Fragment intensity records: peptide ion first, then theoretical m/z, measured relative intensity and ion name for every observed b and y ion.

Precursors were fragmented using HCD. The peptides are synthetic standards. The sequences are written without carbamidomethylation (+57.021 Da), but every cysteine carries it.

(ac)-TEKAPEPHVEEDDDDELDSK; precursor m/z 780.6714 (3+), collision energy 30
147.113=10% y1
234.145=54% y2
273.108=1% b2
349.172=21% y3
349.671=1% b6²⁺
398.198=1% b7²⁺
401.203=11% b3
462.256=14% y4
466.727=52% b8²⁺
472.240=50% b4
516.261=13% b9²⁺
569.293=4% b5
580.783=10% b10²⁺
591.298=15% y5
645.304=5% b11²⁺
698.336=49% b6
702.818=3% b12²⁺
704.784=2% y12²⁺
706.325=8% y6
760.331=6% b13²⁺
773.313=15% y13²⁺
795.388=11% b7
817.844=3% b14²⁺
821.352=8% y7
821.839=100% y14²⁺
875.358=7% b15²⁺
886.361=3% y15²⁺
932.447=5% b8
934.887=47% y16²⁺
936.379=9% y8
939.879=7% b16²⁺
970.406=37% y17²⁺
1031.516=2% b9
1034.453=8% y18²⁺
1051.406=11% y9
1053.935=6% b18²⁺
1098.974=3% y19²⁺
1180.449=12% y10
1309.491=29% y11
1408.560=21% y12
1545.619=1% y13
1642.672=1% y14

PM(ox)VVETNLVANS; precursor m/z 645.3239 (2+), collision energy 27
220.093=58% y2
245.095=10% b2
291.130=35% y3
344.164=20% b3
390.198=12% y4
443.232=39% b4
572.275=30% b5
617.325=41% y6
673.323=13% b6
787.365=88% b7
900.450=100% b8
999.518=39% b9
1070.555=34% b10

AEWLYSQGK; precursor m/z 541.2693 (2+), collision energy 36
147.113=13% y1
201.087=35% b2
204.134=34% y2
332.193=21% y3
387.166=20% b3
419.225=73% y4
500.250=3% b4
582.288=100% y5
695.372=65% y6
881.452=38% y7

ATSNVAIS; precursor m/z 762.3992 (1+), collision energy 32
173.092=30% b2
219.134=4% y2
374.167=39% b4
473.235=100% b5
544.273=69% b6
657.357=19% b7